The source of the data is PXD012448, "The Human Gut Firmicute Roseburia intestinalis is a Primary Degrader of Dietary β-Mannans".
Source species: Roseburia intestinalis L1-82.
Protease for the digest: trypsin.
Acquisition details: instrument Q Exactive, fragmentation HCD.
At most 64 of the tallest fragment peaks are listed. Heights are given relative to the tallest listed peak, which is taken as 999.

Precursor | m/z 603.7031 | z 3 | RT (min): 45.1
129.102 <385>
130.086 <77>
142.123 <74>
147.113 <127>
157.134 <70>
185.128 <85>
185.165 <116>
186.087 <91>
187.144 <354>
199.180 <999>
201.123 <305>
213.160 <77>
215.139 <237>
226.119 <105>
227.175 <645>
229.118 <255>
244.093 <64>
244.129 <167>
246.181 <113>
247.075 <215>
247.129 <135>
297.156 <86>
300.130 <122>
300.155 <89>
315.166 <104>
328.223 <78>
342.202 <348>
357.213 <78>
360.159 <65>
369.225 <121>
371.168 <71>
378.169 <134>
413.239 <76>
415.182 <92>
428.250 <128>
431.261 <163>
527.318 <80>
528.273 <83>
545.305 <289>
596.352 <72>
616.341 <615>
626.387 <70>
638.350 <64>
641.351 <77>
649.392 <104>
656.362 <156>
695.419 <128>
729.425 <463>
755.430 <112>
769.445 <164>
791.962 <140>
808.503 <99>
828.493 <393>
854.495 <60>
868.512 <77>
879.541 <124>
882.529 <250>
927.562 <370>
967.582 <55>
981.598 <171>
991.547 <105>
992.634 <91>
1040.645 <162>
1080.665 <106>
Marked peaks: 147.113 (y1) | 246.181 (y2) | 431.261 (y4) | 545.305 (y5) | 616.341 (y6) | 729.425 (y7) | 828.493 (y8) | 927.562 (y9) | 1040.645 (y10) | 791.962 (y15++) | 227.175 (b2) | 342.202 (b3) | 641.351 (b6) | 769.445 (b7) | 882.529 (b8) | 981.598 (b9) | 1080.665 (b10) | 129.102 (y1-H2O) | 130.086 (y1-NH3) | 357.213 (y3-NH3) | 528.273 (y5-NH3) | 199.180 (a2) | 157.134 (IA-CO internal) | 185.128 (IA internal) | 185.165 (IV-CO internal) | 186.087 (AN internal) | 201.123 (LD-CO internal) | 213.160 (IV internal) | 229.118 (LD internal) | 244.129 (DK internal) | 300.130 (NGQ internal) | 300.155 (DIA internal) | 315.166 (ADK internal) | 371.168 (ANGQ internal) | 413.239 (LDIA internal) | 415.182 (DIAD internal) | 428.250 (IADK internal)
Proposed peptide: ILDIADKIVVIANGQVK
Probability correct: 0.99
Mods: none | Molecular formula: C82H145N21O24 | Mass error: +5.7 ppm | Explained intensity: 72% | Bonds covered: 12 of 16 | From protein: Lipopolysaccharide export system ATP-binding protein LptB (lptB_1, C7GG34) | Protein positions: 198-214 | Organism: Roseburia intestinalis | Neutral mass: 1808.087 Da | Order taken from the database: I4-D6, G14-Q15